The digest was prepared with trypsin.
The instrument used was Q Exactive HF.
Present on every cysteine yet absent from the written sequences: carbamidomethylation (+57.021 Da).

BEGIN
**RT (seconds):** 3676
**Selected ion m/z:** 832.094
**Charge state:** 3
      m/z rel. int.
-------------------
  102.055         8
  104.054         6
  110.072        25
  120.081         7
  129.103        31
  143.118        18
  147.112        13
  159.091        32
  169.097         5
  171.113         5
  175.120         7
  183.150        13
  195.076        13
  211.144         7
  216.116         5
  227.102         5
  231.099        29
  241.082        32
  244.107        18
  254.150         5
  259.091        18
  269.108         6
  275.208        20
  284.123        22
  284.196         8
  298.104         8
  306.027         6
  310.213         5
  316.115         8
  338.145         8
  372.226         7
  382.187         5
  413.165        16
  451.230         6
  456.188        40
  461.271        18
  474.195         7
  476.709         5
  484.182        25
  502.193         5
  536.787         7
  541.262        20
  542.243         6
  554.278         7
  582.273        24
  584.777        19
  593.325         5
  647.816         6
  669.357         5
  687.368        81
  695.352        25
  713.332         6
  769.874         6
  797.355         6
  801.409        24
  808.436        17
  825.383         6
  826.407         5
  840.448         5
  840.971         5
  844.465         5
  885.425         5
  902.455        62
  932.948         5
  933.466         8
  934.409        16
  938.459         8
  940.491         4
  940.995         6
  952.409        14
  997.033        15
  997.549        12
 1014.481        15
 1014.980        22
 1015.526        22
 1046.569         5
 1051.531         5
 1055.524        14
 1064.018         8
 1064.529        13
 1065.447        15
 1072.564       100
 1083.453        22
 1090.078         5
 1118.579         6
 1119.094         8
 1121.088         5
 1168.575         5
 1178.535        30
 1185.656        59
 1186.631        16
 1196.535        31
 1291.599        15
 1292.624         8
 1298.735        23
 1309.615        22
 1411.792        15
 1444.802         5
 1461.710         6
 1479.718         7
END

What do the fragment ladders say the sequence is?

The 3+ precursor ion, m/z 832.094, has neutral mass 2493.260 Da.

We read the y series from the C-terminus, starting from water plus a proton (19.018):
y1 147.112: +128.094 = K
y2 275.208: +128.096 = K
y 461.271: +186.063 = a gap that fits W, or A + D, or E + G (order open)
y 687.368: +226.097 = a gap that fits E + P (order open)
y 801.409: +114.041 = N
y 902.455: +101.046 = T
y 1015.526: +113.071 = L/I
y 1072.564: +57.038 = G
y 1185.656: +113.092 = L/I
y 1298.735: +113.079 = L/I
Intact peptide (MH+) less the final y ion: 1195.53 = a stretch that the mass alone does not identify

Reading from the N-terminal end, the b series starts at a proton (1.007):
b2 259.091: +258.084 = perhaps E + E
b3 316.115: +57.024 = G
b4 502.193: +186.078 = W
b 952.409: +450.216 = a stretch that the mass alone does not identify
b 1083.453: +131.044 = M
b 1196.535: +113.082 = L/I
b 1309.615: +113.080 = L/I
b 1479.718: +170.103 = a gap that fits A + V, or G + L/I (order open)

What the steps support is [258.084 Da]GW[450.216 Da]MLLLGLTN[226.097 Da][186.063 Da]KK; they leave the rest open. Each L may be isoleucine.

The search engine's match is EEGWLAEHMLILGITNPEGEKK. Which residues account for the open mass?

258.084 Da is EE, whose residues add up to 258.085.
450.216 Da is LAEH, whose residues add up to 450.223.
226.097 Da is PE, whose residues add up to 226.095.
186.063 Da is GE, whose residues add up to 186.064.
The peptide's calculated mass is 2493.257 Da.

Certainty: very high, 99%
Annotated peaks:
y1: 147.112
y2: 275.208
y4: 461.271
y6: 687.368
y7: 801.409
y8: 902.455
y9: 1015.526
y10: 1072.564
y10^2+: 536.787
y11: 1185.656
y11^2+: 593.325
y12: 1298.735
y13: 1411.792
y15^2+: 840.448
y17^2+: 940.491
y18^2+: 997.033
y19^2+: 1090.078
y20^2+: 1118.579
b2: 259.091
b3: 316.115
b4: 502.193
b8: 952.409
b8^2+: 476.709
b9: 1083.453
b9^2+: 542.243
b10: 1196.535
b11: 1309.615
b13: 1479.718
y1-H2O: 129.103
y6-H2O: 669.357
y8-NH3: 885.425
y9-H2O: 997.549
y10-NH3: 1055.524
b2-H2O: 241.082
b3-H2O: 298.104
b4-H2O: 484.182
b7-H2O: 797.355
b8-H2O: 934.409
b9-H2O: 1065.447
b10-H2O: 1178.535
b11-H2O: 1291.599
b13-H2O: 1461.710
a1: 102.055
a2: 231.099
a4: 474.195
parent-NH3^3+: 826.407
int. LG-CO: 143.118
int. LG: 171.113
int. PE: 227.102
int. GW: 244.107
int. HM: 269.108
int. PEG: 284.123
int. ILG: 284.196
int. AEH: 338.145
int. HML: 382.187
int. PEGE: 413.165
int. LAEH: 451.230
int. PEGEK: 541.262
imm M: 104.054
imm H: 110.072
imm W: 159.091
y17^2+ isotope: 940.995